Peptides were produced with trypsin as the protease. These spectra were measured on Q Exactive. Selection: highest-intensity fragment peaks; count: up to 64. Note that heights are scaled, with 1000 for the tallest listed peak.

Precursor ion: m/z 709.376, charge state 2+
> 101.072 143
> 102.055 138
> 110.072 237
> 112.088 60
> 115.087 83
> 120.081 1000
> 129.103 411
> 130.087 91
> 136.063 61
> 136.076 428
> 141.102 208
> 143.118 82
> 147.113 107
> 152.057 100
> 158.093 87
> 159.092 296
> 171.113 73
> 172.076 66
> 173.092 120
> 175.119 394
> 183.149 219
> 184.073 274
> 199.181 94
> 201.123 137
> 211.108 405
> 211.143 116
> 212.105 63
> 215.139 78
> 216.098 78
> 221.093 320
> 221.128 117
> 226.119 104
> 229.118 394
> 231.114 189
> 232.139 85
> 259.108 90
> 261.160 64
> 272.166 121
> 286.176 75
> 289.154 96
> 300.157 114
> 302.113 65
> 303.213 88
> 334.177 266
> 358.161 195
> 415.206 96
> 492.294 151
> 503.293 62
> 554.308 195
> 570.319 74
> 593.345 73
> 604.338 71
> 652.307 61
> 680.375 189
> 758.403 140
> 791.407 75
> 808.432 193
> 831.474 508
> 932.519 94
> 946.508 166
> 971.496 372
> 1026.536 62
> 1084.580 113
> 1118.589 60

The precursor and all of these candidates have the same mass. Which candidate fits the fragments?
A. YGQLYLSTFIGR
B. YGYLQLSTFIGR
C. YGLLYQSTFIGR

Answer: C

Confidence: near certain, 99%
Fragment annotation: 120.081 is F immonium, 136.076 is Y immonium, 175.119 is y1+, 971.496 is y8+, 221.093 is b2+, 334.177 is b3+, 808.432 is y7+, 680.375 is y6+, 492.294 is y4+, 101.072 is Q immonium, 1084.580 is y9+, 158.093 is y1-NH3+, 232.139 is y2+, 791.407 is y7-NH3+, 593.345 is y5+, 112.088 is R-NH3 immonium